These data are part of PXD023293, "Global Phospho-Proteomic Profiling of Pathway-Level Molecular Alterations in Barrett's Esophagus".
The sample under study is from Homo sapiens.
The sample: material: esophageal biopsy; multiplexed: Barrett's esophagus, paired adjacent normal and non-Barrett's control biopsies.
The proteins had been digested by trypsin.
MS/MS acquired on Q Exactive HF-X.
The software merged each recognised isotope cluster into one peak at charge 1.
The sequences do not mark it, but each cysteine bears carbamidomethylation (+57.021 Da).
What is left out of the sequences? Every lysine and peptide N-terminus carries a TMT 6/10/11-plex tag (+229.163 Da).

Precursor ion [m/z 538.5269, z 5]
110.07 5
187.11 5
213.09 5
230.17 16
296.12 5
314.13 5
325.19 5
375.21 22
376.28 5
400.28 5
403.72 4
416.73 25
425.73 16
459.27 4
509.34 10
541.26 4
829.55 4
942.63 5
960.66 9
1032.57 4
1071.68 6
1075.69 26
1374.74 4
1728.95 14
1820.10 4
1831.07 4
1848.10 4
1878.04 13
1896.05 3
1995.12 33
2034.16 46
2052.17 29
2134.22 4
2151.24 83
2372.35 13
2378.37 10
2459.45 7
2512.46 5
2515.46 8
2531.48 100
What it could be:
- IKELEQEREDQKVK (0.90)
Formula: C107[13C]16H210N26[15N]4O35
Calculated mass: 2687.5993 Da
Precursor mass error: -0.4 ppm
Share of listed intensity explained: 15%
Bonds covered: 6 of 13
Protein: Survival of motor neuron-related-splicing factor 30 (SMNDC1, O75940)
Protein positions: 164-177
Measured neutral mass: 2687.598 Da
Peak labels:
mz,ion
376.28,y1
960.66,y4
1075.69,y5
829.55,b3
942.63,b4
1071.68,b5
1728.95,b10
230.17,whole tag